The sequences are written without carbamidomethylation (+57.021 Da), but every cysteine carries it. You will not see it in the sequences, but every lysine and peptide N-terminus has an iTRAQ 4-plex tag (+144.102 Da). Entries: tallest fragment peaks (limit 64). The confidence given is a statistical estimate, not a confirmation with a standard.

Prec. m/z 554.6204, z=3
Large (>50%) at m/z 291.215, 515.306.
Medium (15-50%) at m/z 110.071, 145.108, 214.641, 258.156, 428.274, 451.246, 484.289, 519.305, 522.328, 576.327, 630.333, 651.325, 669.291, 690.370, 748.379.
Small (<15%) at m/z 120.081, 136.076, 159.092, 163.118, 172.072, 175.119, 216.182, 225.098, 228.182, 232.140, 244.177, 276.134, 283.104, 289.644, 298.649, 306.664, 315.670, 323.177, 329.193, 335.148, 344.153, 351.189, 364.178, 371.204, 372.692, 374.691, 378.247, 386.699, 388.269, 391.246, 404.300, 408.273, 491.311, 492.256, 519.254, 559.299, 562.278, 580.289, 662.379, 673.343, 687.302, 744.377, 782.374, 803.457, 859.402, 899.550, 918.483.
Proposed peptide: VFQGNLDNN(deam)SHK
Probability correct: 0.99
Modifications: deamidation on N9 | Molecular formula: C66[13C]6H112N20[15N]2O23 | Theoretical neutral mass: 1660.8413 Da | Mass error: -1.1 ppm | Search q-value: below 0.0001 | Species: Mus musculus | Observed mass: 1660.839 Da
Marked peaks:
y(1): 291.215
y(2): 428.274
y(2)²⁺: 214.641
y(3): 515.306
y(3)²⁺: 258.156
y(4): 630.333
y(4)²⁺: 315.670
y(5): 744.377
y(5)²⁺: 372.692
y(6): 859.402
b(1): 244.177
b(2): 391.246
b(3): 519.305
b(4): 576.327
b(5): 690.370
b(6): 803.457
b(7): 918.483
y(4)-H2O²⁺: 306.664
y(5)-NH3²⁺: 364.178
b(4)-NH3: 559.299
b(5)-NH3: 673.343
a(1): 216.182
a(3): 491.311
a(5): 662.379
int GN: 172.072
int SH: 225.098
int FQ: 276.134
Imm-H: 110.071
Imm-F: 120.081
cleaved tag: 145.108

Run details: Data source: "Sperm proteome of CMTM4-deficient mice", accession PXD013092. Sample: Mus musculus. Experimental condition: material: sperm; itraq mix: Cmtm4 knockout and wild type. Proteins were subjected to digestion with trypsin. Acquisition instrument: Q Exactive.